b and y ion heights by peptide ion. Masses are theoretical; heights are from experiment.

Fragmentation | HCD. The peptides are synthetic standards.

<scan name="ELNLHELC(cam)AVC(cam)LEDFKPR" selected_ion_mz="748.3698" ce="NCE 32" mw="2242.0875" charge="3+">
<peak_mz>175.12 243.13 272.17 274.17 331.68 357.18 396.21 400.27 425.23 452.75 470.26 505.24 532.76 540.76 547.34 582.30 590.29 607.32 617.82 662.36 670.31 697.83 736.36 754.37 791.40 818.89 849.45 887.42 904.49 943.97 1000.99 1009.48 1057.53 1064.52 1080.51 1163.59 1179.58 1234.62 1339.61 1394.66 1507.74 1581.74 1636.78 1696.77</peak_mz>
<intensity>9 13 47 14 8 16 8 18 2 12 3 13 34 18 62 8 7 16 3 57 2 6 20 5 91 7 22 30 62 5 7 18 2 100 46 19 28 8 5 5 4 1 1 1</intensity>
<assignment>"y1" "b2" "y2" "y4++" "y5++" "b3" "y6++" "y3" "b7++" "y7++" "b4" "b8++" "y8++" "b9++" "y4" "y9++" "b10++" "b5" "y10++" "y5" "b11++" "y11++" "b6" "y12++" "y6" "y13++" "b7" "y14++" "y7" "y15++" "y16++" "b8" "y17++" "y8" "b9" "y9" "b10" "y10" "b11" "y11" "y12" "b13" "y13" "b14"</assignment>
</scan>

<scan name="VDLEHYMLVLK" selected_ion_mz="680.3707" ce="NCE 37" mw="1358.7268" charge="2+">
<peak_mz>147.11 215.10 260.20 328.19 359.27 379.18 452.26 472.35 516.78 573.32 594.29 603.39 630.84 757.35 766.45 888.39 903.51 1001.48 1032.55 1100.54</peak_mz>
<intensity>100 37 72 14 15 2 23 11 4 6 43 18 8 74 28 74 13 58 7 13</intensity>
<assignment>"y1" "b2" "y2" "b3" "y3" "b6++" "y7++" "y4" "y8++" "y9++" "b5" "y5" "y10++" "b6" "y6" "b7" "y7" "b8" "y8" "b9"</assignment>
</scan>

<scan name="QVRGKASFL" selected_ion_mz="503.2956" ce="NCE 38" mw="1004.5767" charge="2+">
<peak_mz>132.10 228.13 279.17 285.18 320.70 364.21 384.24 389.73 437.75 441.26 569.35 640.39 727.42 778.46 874.49 877.53</peak_mz>
<intensity>44 10 84 3 21 36 33 3 33 55 100 87 72 15 21 9</intensity>
<assignment>"y1" "b2" "y2" "b5++" "b6++" "b7++" "b3" "y7++" "b8++" "b4" "b5" "b6" "b7" "y7" "b8" "y8"</assignment>
</scan>

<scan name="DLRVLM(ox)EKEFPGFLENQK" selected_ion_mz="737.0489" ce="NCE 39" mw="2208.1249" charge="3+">
<peak_mz>147.11 195.11 229.12 275.17 385.22 389.21 466.75 484.29 518.26 565.80 597.37 631.34 639.33 716.37 744.41 778.41 835.43 846.44 873.45 932.48 1001.54 1079.55 1130.59</peak_mz>
<intensity>61 31 23 21 45 48 25 34 37 42 70 42 10 8 39 19 56 13 59 100 13 12 11</intensity>
<assignment>"y1" "y3++" "b2" "y2" "b3" "y3" "y8++" "b4" "y4" "b9++" "b5" "y5" "b10++" "b12++" "b6" "y6" "y7" "b14++" "b7" "y8" "b8" "y9" "b9"</assignment>
</scan>

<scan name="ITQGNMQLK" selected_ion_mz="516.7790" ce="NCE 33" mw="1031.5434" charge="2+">
<peak_mz>147.11 215.14 260.20 388.26 460.24 519.30 633.34 690.36 818.42 919.47</peak_mz>
<intensity>38 31 17 13 14 19 13 100 47 64</intensity>
<assignment>"y1" "b2" "y2" "y3" "y8++" "y4" "y5" "y6" "y7" "y8"</assignment>
</scan>

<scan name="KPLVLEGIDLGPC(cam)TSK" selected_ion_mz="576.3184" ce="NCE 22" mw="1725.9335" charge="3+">
<peak_mz>147.11 226.15 234.14 296.64 325.15 335.19 339.24 340.72 369.23 381.69 425.77 438.31 439.21 483.29 495.22 495.75 524.26 539.83 551.39 568.34 588.78 592.28 616.87 645.32 649.30 680.43 694.86 696.88 737.46 747.41 751.40 762.38 790.92 799.93 850.54 877.41 965.57 990.49 1047.51 1078.65 1135.67</peak_mz>
<intensity>2 1 4 15 17 4 2 2 5 18 3 10 10 36 2 2 1 13 6 14 1 59 1 2 100 9 1 1 37 1 6 20 1 1 17 37 45 1 2 5 4</intensity>
<assignment>"y1" "b2" "y2" "y5++" "y6++" "y3" "b3" "b6++" "b7++" "y7++" "b8++" "b4" "y8++" "b9++" "y4" "y9++" "y10++" "b10++" "b5" "b11++" "y11++" "y5" "b12++" "y12++" "y6" "b6" "y13++" "b13++" "b7" "b14++" "y14++" "y7" "b15++" "y15++" "b8" "y8" "b9" "y9" "y10" "b10" "b11"</assignment>
</scan>

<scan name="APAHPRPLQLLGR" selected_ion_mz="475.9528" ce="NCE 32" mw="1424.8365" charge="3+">
<peak_mz>169.10 175.12 232.14 240.13 315.68 345.22 377.19 398.76 458.31 476.81 484.77 525.33 541.32 586.37 593.86 629.38 677.91 699.45 796.50</peak_mz>
<intensity>8 2 1 1 1 1 3 1 2 3 1 100 1 2 33 53 17 1 8</intensity>
<assignment>"b2" "y1" "y2" "b3" "b6++" "y3" "b4" "y7++" "y4" "y8++" "b9++" "y9++" "b10++" "y5" "y10++" "y11++" "y12++" "y6" "y7"</assignment>
</scan>

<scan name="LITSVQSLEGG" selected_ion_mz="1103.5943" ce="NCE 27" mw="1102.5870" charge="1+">
<peak_mz>227.18 262.10 328.22 375.19 415.26 462.22 514.32 590.28 642.38 689.35 729.41 776.38 842.50 877.43 971.54 1028.56</peak_mz>
<intensity>26 9 27 9 33 13 57 100 70 14 86 8 41 17 55 17</intensity>
<assignment>"b2" "y3" "b3" "y4" "b4" "y5" "b5" "y6" "b6" "y7" "b7" "y8" "b8" "y9" "b9" "b10"</assignment>
</scan>

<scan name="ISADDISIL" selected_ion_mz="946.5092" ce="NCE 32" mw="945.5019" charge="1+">
<peak_mz>132.10 201.12 245.19 272.16 332.22 387.19 502.21 615.30 702.33 815.41</peak_mz>
<intensity>1 50 4 4 1 33 100 10 9 1</intensity>
<assignment>"y1" "b2" "y2" "b3" "y3" "b4" "b5" "b6" "b7" "b8"</assignment>
</scan>